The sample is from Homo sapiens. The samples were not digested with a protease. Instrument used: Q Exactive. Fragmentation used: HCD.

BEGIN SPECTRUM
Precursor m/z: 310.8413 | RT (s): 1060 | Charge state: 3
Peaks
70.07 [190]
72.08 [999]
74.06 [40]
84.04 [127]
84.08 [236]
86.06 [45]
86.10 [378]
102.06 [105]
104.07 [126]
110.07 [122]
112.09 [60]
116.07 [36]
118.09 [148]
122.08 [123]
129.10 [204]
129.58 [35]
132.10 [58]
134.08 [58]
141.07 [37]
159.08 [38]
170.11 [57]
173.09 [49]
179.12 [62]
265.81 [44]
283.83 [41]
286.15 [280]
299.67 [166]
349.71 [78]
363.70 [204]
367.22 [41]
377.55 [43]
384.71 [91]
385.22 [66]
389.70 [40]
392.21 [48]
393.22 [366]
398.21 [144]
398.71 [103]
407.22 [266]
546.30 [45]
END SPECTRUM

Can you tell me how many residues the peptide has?
The peptide is 8 residues long.

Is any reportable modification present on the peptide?
Modifications to report: none.

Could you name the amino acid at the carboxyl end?
V, that is, valine.

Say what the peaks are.
immonium V 72.08
b2+ 286.15
b7++ 407.22
b6++ 363.70
b5++ 299.67
y1+ 118.09
b7-H2O++ 398.21
immonium E-H2O 84.04
immonium E 102.06
b7-NH3++ 398.71
b3+ 385.22
immonium R-NH3 112.09
y5+ 546.30

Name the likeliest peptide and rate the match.
1) REVGRQSV, very high

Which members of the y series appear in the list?
y1 and y5.

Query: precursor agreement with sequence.
Computed m/z 310.8420, giving -2.4 ppm error.